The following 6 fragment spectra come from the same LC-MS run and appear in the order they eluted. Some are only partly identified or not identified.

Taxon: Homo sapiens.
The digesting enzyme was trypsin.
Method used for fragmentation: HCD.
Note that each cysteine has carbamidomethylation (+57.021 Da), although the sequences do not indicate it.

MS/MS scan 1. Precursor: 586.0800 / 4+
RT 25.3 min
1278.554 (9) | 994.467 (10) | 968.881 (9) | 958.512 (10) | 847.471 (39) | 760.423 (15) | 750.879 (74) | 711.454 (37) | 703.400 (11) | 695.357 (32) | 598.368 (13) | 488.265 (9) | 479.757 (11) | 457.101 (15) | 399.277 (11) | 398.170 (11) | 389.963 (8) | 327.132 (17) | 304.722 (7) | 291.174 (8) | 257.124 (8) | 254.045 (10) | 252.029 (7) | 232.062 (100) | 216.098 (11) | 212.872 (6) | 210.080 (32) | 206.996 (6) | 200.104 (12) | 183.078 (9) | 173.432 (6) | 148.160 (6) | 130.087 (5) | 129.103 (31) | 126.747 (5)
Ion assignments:
  703.40 y6
  760.42 y7
  847.47 y8
  488.27 y9^2+
  695.36 y13^2+
  129.10 b2^2+
  399.28 b4
  598.37 b6
  711.45 b7
  130.09 y1-NH3
  958.51 y9-NH3
  479.76 y9-NH3^2+
  750.88 y14-NH3^2+
  291.17 b6-NH3^2+
  200.10 int AQ
  216.10 int QS
  257.12 int QQ
Peptide call: KKAAAQLLQSQAQQSGAQQTKK
Estimated probability: 0.90
Calculated mass: 2340.2874 Da; Cleavages seen: 9 of 21; Source protein: Septin-11 (SEPTIN11, Q9NVA2); Precursor neutral mass: 2340.291 Da; Residues whose order the peaks leave open: A5-Q6, L8-Q9, S10-Q13, A17-K22

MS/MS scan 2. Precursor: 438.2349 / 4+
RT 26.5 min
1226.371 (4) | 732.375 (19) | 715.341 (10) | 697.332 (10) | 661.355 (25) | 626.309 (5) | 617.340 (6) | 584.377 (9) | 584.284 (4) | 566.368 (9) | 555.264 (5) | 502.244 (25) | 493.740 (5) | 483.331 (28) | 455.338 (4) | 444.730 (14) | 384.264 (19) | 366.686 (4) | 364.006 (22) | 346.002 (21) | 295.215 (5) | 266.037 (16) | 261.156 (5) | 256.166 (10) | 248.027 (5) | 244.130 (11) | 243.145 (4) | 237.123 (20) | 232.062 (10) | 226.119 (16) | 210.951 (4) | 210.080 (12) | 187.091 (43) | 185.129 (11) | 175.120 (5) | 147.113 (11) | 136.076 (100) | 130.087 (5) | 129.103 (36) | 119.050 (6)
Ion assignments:
  147.11 y1
  261.16 y2
  617.34 y5
  366.69 y6^2+
  444.73 y8^2+
  502.24 y9^2+
  384.26 b4
  483.33 b5
  584.38 b6
  129.10 y1-H2O
  130.09 y1-NH3
  243.15 y2-H2O
  244.13 y2-NH3
  715.34 y6-NH3
  295.22 b3-H2O
  566.37 b6-H2O
  455.34 a5
  185.13 int LA
  256.17 int LAA
  136.08 Y immonium
Peptide call: KLAAVTYN(+0.98)GVDNNKNK
Estimated probability: 0.99
Calculated mass: 1748.9057 Da; Cleavages seen: 9 of 15; Source protein: Septin-7 (SEPTIN7, Q16181); Precursor neutral mass: 1748.910 Da; Residues whose order the peaks leave open: K1-A4, G9-V10, N12-K14

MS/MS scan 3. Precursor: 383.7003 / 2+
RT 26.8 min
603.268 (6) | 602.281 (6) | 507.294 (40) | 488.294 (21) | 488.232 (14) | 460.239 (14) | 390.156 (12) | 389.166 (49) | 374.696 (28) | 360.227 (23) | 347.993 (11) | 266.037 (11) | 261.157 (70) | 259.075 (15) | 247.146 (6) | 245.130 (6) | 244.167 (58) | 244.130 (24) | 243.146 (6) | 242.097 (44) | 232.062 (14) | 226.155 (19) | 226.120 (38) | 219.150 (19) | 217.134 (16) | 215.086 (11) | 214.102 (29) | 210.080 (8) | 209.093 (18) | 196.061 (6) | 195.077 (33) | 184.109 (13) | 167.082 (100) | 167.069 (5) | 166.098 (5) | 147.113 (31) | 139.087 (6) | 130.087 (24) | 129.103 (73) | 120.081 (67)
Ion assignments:
  147.11 y1
  261.16 y2
  360.23 y3
  507.29 y4
  129.10 y1-H2O
  130.09 y1-NH3
  243.15 y2-H2O
  244.13 y2-NH3
  242.10 b2-H2O
  389.17 b3-H2O
  488.23 b4-H2O
  602.28 b5-H2O
  603.27 b5-NH3
  374.70 p-H2O^2+
  219.15 int FV-CO
  247.15 int FV
  120.08 F immonium
Peptide call: QMFVNK
Estimated probability: 0.98
Calculated mass: 765.3843 Da; Cleavages seen: 4 of 5; Source protein: Septin-8 (SEPTIN8, Q92599); Precursor neutral mass: 765.386 Da; Residues whose order the peaks leave open: Q1-M2

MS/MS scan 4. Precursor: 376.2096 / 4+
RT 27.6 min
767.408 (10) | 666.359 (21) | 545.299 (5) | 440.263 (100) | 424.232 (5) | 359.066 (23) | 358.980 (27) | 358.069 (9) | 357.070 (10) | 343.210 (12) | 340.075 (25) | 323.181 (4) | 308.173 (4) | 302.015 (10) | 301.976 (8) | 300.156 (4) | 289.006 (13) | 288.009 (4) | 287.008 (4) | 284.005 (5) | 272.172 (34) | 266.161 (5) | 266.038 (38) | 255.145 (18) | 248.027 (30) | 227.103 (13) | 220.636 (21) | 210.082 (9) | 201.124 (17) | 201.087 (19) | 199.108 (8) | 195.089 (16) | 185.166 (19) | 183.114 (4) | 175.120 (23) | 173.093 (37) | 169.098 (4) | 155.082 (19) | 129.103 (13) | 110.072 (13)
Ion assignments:
  175.12 y1
  272.17 y2
  343.21 y3
  440.26 y4
  220.64 y4^2+
  666.36 y6
  767.41 y7
  545.30 y10^2+
  201.09 b2
  300.16 b3
  255.15 y2-NH3
  173.09 a2
  169.10 int PA
  195.09 int GH
  199.11 int TP
  227.10 int PE
  266.16 int HK
  308.17 int LGH
  323.18 int GHK
  424.23 int GHKT
  110.07 H immonium
Peptide call: AEVLGHKTPEPAPR
Estimated probability: 0.99
Calculated mass: 1500.8049 Da; Cleavages seen: 9 of 13; Source protein: Septin-9 (SEPTIN9, Q9UHD8); Precursor neutral mass: 1500.809 Da; Residues whose order the peaks leave open: A1-E2, G5-K7, P9-E10

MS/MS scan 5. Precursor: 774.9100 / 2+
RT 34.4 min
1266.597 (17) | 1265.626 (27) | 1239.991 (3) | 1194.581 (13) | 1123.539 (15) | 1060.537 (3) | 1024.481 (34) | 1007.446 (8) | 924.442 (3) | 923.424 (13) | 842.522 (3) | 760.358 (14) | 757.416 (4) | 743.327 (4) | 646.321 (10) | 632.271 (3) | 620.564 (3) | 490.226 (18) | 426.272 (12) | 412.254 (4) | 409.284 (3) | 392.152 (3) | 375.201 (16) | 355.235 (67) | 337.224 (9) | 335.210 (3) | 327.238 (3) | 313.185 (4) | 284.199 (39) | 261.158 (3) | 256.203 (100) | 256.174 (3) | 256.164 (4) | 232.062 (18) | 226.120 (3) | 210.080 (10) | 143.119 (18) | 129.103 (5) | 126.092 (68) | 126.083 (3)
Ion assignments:
  261.16 y2
  375.20 y3
  490.23 y4
  646.32 y6
  760.36 y7
  923.42 y8
  1024.48 y9
  1123.54 y10
  1194.58 y11
  1265.63 y12
  284.20 b2
  355.24 b3
  426.27 b4
  129.10 y1-H2O
  743.33 y7-NH3
  1007.45 y9-NH3
  337.22 b3-H2O
  143.12 a1
  256.20 a2
  327.24 a3
  256.16 int LAA
Peptide call: (+42.01)-KLAAVTYNGVDNNK
Estimated probability: 0.85
Not ruled out: K(+42.01)LAAVTYNGVDNNK (prob. 0.15)
Calculated mass: 1547.7944 Da; Cleavages seen: 10 of 13; Source protein: Septin-7 (SEPTIN7, Q16181); Precursor neutral mass: 1547.805 Da; Residues whose order the peaks leave open: K1-L2, G9-V10, N13-K14

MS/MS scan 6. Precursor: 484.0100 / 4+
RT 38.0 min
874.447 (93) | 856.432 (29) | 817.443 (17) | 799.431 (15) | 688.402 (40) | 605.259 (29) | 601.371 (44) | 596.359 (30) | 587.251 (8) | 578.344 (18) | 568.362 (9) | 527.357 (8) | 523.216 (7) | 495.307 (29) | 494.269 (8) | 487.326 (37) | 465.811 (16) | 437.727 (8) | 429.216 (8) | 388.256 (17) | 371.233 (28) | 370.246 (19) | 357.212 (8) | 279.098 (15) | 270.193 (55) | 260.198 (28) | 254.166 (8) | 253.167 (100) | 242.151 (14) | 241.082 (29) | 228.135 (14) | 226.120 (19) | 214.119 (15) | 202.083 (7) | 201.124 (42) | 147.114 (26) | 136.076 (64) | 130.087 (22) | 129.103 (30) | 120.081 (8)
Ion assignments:
  147.11 y1
  260.20 y2
  388.26 y3
  487.33 y4
  601.37 y5
  688.40 y6
  817.44 y7
  270.19 b2
  495.31 b4
  596.36 b5
  874.45 b7
  437.73 b7^2+
  494.27 b8^2+
  129.10 y1-H2O
  130.09 y1-NH3
  370.25 y3-H2O
  371.23 y3-NH3
  799.43 y7-H2O
  253.17 b2-NH3
  578.34 b5-H2O
  856.43 b7-H2O
  429.22 b7-NH3^2+
  568.36 a5
  202.08 int SN
  214.12 int NV
  226.12 int PQ
  228.14 int VQ
  242.15 int LQ
  279.10 int YD
  605.26 int PQTYD
  136.08 Y immonium
Peptide call: LRPQTYDLQESNVQLK as its M+1 isotope
Estimated probability: 0.75
Not ruled out: LRPQTYDLQ(+0.98)ESNVQLK (prob. 0.15)
Source protein: Septin-8 (SEPTIN8, Q92599); Precursor neutral mass: 1932.011 Da (M+1 peak)